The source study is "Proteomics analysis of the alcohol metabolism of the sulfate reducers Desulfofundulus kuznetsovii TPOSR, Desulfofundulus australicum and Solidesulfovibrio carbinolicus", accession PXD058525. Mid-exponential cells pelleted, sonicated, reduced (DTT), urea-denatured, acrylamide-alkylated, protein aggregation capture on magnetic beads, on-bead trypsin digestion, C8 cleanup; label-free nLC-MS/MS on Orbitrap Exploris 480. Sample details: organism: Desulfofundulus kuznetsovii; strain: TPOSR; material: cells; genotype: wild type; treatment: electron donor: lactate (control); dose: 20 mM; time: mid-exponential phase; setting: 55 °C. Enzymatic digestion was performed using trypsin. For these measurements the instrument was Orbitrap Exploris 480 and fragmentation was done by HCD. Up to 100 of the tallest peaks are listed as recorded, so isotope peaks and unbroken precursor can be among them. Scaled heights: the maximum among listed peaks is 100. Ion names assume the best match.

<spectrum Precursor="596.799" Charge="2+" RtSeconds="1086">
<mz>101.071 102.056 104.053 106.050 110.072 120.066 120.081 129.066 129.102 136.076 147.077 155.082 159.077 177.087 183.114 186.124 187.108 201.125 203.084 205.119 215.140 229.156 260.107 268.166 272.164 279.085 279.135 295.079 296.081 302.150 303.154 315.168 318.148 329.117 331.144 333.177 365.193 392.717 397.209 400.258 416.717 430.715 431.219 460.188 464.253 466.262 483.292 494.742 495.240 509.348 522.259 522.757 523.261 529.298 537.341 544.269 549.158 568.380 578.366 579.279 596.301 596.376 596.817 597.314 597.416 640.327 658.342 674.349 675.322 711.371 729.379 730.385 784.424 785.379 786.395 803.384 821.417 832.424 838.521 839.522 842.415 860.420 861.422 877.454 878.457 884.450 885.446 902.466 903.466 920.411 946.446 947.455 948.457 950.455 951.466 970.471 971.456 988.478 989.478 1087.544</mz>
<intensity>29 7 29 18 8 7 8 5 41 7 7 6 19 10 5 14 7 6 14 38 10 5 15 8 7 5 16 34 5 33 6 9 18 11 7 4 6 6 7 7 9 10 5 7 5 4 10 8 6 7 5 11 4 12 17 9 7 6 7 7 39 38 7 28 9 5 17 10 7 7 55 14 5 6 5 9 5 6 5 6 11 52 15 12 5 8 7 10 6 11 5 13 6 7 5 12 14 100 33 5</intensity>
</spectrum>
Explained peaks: 101.071 [immonium Q] | 102.056 [immonium E] | 104.053 [immonium M] | 106.050 [y1] | 186.124 [b2] | 187.108 [y2-H2O] | 203.084 [int(AM)] | 205.119 [y2] | 215.140 [int(TI)] | 260.107 [int(MQ)] | 315.168 [y3-H2O] | 331.144 [int(AMQ)] | 333.177 [y3] | 365.193 [b7^2] | 400.258 [b4] | 430.715 [b8^2] | 431.219 [b8^2 13C] | 460.188 [int(EAMQ)] | 494.742 [b9^2] | 495.240 [b9^2 13C] | 529.298 [b5] | 640.327 [b6-H2O] | 658.342 [b6] | 711.371 [b7-H2O] | 729.379 [b7] | 730.385 [b7 13C] | 832.424 [a8] | 842.415 [b8-H2O] | 860.420 [b8] | 861.422 [b8 13C] | 970.471 [b9-H2O] | 971.456 [b9-NH3] | 988.478 [b9] | 989.478 [b9 13C] | 1087.544 [b10]
Likeliest peptide: GKTIEEAMQVS
Match confidence: possible
Could also be: GKTLEEAMQVS - possible
Observed mass: 1191.583 Da